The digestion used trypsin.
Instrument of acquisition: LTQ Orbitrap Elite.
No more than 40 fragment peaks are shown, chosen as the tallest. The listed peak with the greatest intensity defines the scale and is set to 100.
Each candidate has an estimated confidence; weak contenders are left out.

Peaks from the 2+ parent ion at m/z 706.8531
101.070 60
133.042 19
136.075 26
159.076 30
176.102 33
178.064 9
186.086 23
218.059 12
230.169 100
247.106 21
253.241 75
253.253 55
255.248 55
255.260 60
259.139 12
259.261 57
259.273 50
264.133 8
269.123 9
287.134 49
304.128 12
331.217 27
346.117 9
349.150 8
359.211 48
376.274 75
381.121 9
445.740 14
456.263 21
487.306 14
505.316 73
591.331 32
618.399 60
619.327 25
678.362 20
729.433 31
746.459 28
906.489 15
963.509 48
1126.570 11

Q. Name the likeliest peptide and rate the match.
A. TGQYGC[+57.0215]QLEK[+229.1629] 99%

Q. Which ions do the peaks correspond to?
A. y1 at 376.274, y2 at 505.316, y3 at 618.399, y4 at 746.459, y5 at 906.489, y6 at 963.509, y7 at 1126.570, b2 at 159.076, b3 at 287.134, y2-H2O at 487.306, y4-NH3 at 729.433, b3-H2O at 269.123, a3 at 259.139, int GC[+57.0215]Q at 346.117, int GQY at 349.150, int YGC[+57.0215] at 381.121, imm Q at 101.070, imm C(cam) at 133.042, imm Y at 136.075, tag ion at 230.169

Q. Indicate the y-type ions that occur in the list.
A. y1, y2, y3, y4, y5, y6 and y7.

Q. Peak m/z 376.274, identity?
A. Assignment for m/z 376.274: y1, i.e. the last residue (K), charge 1+.

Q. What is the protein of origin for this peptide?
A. Nuclear pore complex protein Nup210 (MGAL_10B008439, A0A8B6F7I0), residues 1608 to 1617; number of other genes with the same peptide: 1.

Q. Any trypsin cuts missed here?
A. Zero.